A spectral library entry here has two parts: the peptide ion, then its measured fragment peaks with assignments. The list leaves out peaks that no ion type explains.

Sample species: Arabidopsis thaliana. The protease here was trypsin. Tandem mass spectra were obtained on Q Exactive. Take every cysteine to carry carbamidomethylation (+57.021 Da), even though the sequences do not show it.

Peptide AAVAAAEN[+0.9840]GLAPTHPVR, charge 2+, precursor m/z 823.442
mz=143.082; rel=19; ion=b_2
mz=169.098; rel=4; ion=int AP
mz=171.114; rel=8; ion=int AV
mz=175.121; rel=20; ion=y_1
mz=197.130; rel=13; ion=int PV
mz=214.121; rel=15; ion=int AAA
mz=242.151; rel=48; ion=b_3
mz=257.163; rel=5; ion=y_2-NH3
mz=270.145; rel=4; ion=int APT
mz=285.192; rel=5; ion=a_4
mz=313.189; rel=36; ion=b_4
mz=339.208; rel=13; ion=int GLAP
mz=356.234; rel=14; ion=a_5
mz=371.243; rel=39; ion=y_3
mz=384.228; rel=35; ion=b_5
mz=455.267; rel=7; ion=b_6
mz=508.305; rel=6; ion=y_4
mz=667.353; rel=5; ion=y_13++
mz=699.331; rel=5; ion=b_8
mz=702.868; rel=5; ion=y_14++
mz=706.405; rel=100; ion=y_6
mz=756.354; rel=5; ion=b_9
mz=777.441; rel=50; ion=y_7
mz=890.542; rel=5; ion=y_8
mz=947.550; rel=62; ion=y_9
mz=1062.583; rel=48; ion=y_10
mz=1191.621; rel=55; ion=y_11
mz=1262.657; rel=56; ion=y_12
mz=1333.703; rel=37; ion=y_13
mz=1404.723; rel=24; ion=y_14
Chance of being right: 0.99

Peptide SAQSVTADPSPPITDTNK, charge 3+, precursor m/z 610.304
mz=129.103; rel=24; ion=y_1-H2O
mz=130.087; rel=8; ion=y_1-NH3
mz=131.082; rel=13; ion=y_2++
mz=147.114; rel=13; ion=y_1
mz=157.098; rel=10; ion=int PS-CO
mz=159.077; rel=15; ion=b_2
mz=167.082; rel=6; ion=int PS-H2O
mz=173.092; rel=6; ion=y_3-NH3++
mz=185.093; rel=12; ion=int PS
mz=187.072; rel=6; ion=int AD
mz=198.089; rel=8; ion=int QS-H2O
mz=201.124; rel=7; ion=int VT
mz=216.099; rel=6; ion=int QS
mz=287.137; rel=8; ion=b_3
mz=288.119; rel=17; ion=int TAD
mz=300.120; rel=11; ion=int DPS
mz=356.157; rel=13; ion=b_4-H2O
mz=362.205; rel=13; ion=y_3
mz=374.169; rel=8; ion=b_4
mz=394.712; rel=20; ion=y_7++
mz=443.240; rel=100; ion=y_8++
mz=455.228; rel=15; ion=b_5-H2O
mz=473.236; rel=5; ion=b_5
mz=524.274; rel=16; ion=int PPITD
mz=578.281; rel=28; ion=y_5
mz=645.319; rel=6; ion=b_7
mz=691.370; rel=11; ion=y_6
mz=760.355; rel=7; ion=b_8
mz=788.419; rel=64; ion=y_7
mz=885.471; rel=65; ion=y_8
mz=972.510; rel=6; ion=y_9
mz=1069.555; rel=12; ion=y_10
Chance of being right: 0.99